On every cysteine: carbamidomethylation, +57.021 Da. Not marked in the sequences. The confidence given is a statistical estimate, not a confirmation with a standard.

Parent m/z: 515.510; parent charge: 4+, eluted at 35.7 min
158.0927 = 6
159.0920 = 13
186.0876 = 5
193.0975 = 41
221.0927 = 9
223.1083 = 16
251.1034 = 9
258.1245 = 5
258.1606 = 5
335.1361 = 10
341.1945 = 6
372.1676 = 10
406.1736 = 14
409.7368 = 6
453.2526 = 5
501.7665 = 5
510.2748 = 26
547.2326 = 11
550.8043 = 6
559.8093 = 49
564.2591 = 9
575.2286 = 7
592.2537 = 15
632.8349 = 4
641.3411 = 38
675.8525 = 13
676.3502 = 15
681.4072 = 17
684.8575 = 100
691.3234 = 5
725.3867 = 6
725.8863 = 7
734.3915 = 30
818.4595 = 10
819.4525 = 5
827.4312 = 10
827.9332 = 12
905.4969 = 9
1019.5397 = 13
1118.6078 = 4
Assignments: int(NA-CO) 158.0927 | W immonium 159.0920 | int(NA) 186.0876 | a2 193.0975 | b2 221.0927 | int(SY-CO) 223.1083 | int(SY) 251.1034 | int(AW) 258.1245 | b3 335.1361 | y3 341.1945 | int(NAW) 372.1676 | b4 406.1736 | y8++ 409.7368 | y9++ 453.2526 | y10-NH3++ 501.7665 | y10++ 510.2748 | y11-H2O++ 550.8043 | y11++ 559.8093 | a5 564.2591 | b5-NH3 575.2286 | b5 592.2537 | y12++ 641.3411 | y13-H2O++ 675.8525 | y13-NH3++ 676.3502 | y7 681.4072 | y13++ 684.8575 | b6 691.3234 | y14-H2O++ 725.3867 | y14-H2O++ 13C 725.8863 | y14++ 734.3915 | y8 818.4595 | y15++ 827.4312 | y15++ 13C 827.9332 | y9 905.4969 | y10 1019.5397 | y11 1118.6078
ID: GYNAWVSYVNSHGGLLGHK [firm, 99%]
PTMs: none | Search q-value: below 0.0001 | Protein match: Leucine-binding protein domain-containing protein (FEAC_09740, A0A0D8FYA6) | Protein's organism: Ferrimicrobium acidiphilum | Stretches of unproven order: G1-Y2, G13-L16, G17-K19

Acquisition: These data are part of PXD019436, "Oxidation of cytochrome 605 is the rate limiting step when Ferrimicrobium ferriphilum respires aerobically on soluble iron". Origin (species): Ferrimicrobium acidiphilum DSM 19497. Recorded for this sample: strain: DSM 19497; material: cells. For digestion, trypsin was used. Fragmentation: HCD; instrument: Orbitrap Fusion.